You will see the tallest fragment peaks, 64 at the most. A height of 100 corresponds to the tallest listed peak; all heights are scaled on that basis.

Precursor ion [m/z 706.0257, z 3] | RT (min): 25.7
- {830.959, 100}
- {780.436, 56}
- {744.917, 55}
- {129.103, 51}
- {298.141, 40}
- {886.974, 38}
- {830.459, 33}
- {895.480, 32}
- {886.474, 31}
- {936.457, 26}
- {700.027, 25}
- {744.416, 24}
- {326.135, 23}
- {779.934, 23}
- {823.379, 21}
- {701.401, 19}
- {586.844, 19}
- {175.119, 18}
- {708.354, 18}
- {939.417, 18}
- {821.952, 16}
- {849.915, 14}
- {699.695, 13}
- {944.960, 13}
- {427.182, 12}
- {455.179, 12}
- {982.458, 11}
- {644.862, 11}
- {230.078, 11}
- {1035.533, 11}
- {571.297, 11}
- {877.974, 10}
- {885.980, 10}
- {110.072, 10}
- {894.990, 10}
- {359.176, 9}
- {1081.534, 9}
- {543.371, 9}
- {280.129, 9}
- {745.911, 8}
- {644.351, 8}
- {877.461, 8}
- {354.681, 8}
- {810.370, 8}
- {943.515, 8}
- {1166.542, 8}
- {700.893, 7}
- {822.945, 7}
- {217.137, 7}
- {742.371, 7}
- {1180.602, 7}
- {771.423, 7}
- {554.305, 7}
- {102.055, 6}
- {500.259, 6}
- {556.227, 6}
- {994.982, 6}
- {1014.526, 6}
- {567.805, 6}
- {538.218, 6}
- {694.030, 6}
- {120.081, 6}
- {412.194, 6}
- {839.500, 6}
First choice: KVW[Trp->Kynurenin]SQFSDVVIDHANNPR (strong)
Bonds covered: 11 of 17 | Protein match: Nitrogen fixation protein NifU (SAMN02745219_02249, A0A1M6I8N6) | Precursor neutral mass: 2115.055 Da
What each peak is:
- {830.959, 100} <?>
- {780.436, 56} <?>
- {744.917, 55} <?>
- {129.103, 51} <?>
- {298.141, 40} <?>
- {886.974, 38} <?>
- {830.459, 33} <?>
- {895.480, 32} <?>
- {886.474, 31} <?>
- {936.457, 26} <y8>
- {700.027, 25} <precursor-18(3+)>
- {744.416, 24} <?>
- {326.135, 23} <?>
- {779.934, 23} <?>
- {823.379, 21} <y7>
- {701.401, 19} <?>
- {586.844, 19} <?>
- {175.119, 18} <y1>
- {708.354, 18} <y6>
- {939.417, 18} <?>
- {821.952, 16} <?>
- {849.915, 14} <y15(2+)>
- {699.695, 13} <?>
- {944.960, 13} <y16(2+)>
- {427.182, 12} <?>
- {455.179, 12} <?>
- {982.458, 11} <b8>
- {644.862, 11} <?>
- {230.078, 11} <?>
- {1035.533, 11} <y9>
- {571.297, 11} <y5>
- {877.974, 10} <?>
- {885.980, 10} <?>
- {110.072, 10} <immonium H>
- {894.990, 10} <?>
- {359.176, 9} <?>
- {1081.534, 9} <b9>
- {543.371, 9} <?>
- {280.129, 9} <?>
- {745.911, 8} <?>
- {644.351, 8} <?>
- {877.461, 8} <?>
- {354.681, 8} <y6(2+)>
- {810.370, 8} <?>
- {943.515, 8} <?>
- {1166.542, 8} <?>
- {700.893, 7} <?>
- {822.945, 7} <?>
- {217.137, 7} <?>
- {742.371, 7} <y13(2+)>
- {1180.602, 7} <b10>
- {771.423, 7} <?>
- {554.305, 7} <?>
- {102.055, 6} <?>
- {500.259, 6} <y4>
- {556.227, 6} <?>
- {994.982, 6} <?>
- {1014.526, 6} <?>
- {567.805, 6} <y10(2+)>
- {538.218, 6} <?>
- {694.030, 6} <?>
- {120.081, 6} <immonium F>
- {412.194, 6} <y7(2+)>
- {839.500, 6} <?>

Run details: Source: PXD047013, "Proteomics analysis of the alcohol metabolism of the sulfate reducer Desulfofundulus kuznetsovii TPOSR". Species sampled: Desulfofundulus sp. TPOSR. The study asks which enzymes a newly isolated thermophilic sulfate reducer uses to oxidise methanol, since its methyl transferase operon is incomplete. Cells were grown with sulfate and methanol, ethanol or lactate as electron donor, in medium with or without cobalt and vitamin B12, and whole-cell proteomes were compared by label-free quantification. Sample details: strain: TPOSR (DSM 110707); genome: GCF_011393055.1; material: cells; treatment: lactate (20 mM) as electron donor; time: mid-exponential phase. Cleaved with trypsin. Mass spectrometer Orbitrap Exploris 480, fragmentation HCD.